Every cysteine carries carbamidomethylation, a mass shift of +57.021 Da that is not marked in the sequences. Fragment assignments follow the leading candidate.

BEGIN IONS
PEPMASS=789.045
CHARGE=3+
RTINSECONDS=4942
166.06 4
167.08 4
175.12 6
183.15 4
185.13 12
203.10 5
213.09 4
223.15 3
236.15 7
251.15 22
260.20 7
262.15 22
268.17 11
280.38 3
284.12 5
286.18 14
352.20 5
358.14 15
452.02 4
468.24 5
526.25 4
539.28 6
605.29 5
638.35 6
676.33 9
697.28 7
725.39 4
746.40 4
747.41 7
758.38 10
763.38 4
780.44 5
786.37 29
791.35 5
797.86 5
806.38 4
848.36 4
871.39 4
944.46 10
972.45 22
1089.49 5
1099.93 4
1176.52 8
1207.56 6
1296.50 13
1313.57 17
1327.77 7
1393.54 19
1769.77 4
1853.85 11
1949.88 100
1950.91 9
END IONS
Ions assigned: 262.15 = y2; 1313.57 = y12; 286.18 = b3; 185.13 = b2; 268.17 = b3-H2O; 1853.85 = y17; 1950.91 = y18; 1176.52 = y11; 175.12 = y1; 638.35 = int. PLEQAV; 539.28 = int. PLEQA; 791.35 = y7; 797.86 = y15-NH3(2+); 605.29 = y5; 1089.49 = y10; 806.38 = y15(2+)
Candidate peptides:
1. LATEPLEQAVHSNPSGEEVDSR (high, 99%)
Mods: none; Elemental formula: C98H157N29O39; Calculated mass: 2364.1193 Da; Bond coverage: 12 of 21; Neutral mass: 2364.113 Da; Order not shown by the fragments: L1-A2, L6-E7, Q8-V10, N13-S15, G16-E17, E18-D20

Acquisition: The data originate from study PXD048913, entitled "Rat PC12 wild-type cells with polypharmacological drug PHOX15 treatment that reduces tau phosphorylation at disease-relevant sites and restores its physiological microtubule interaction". Sample from Rattus norvegicus. The study tests whether the 2-phenyloxazole compound PHOX15, which inhibits tau aggregation and the tau kinases GSK3β and Cdk5, changes protein levels and phosphorylation in neuronal cells. Neuronally differentiated rat PC12 cells were treated with PHOX15 or DMSO carrier and analysed by label-free proteomics and TiO2-enriched phosphoproteomics. Protein digestion was performed with trypsin. Acquisition was done on Q Exactive.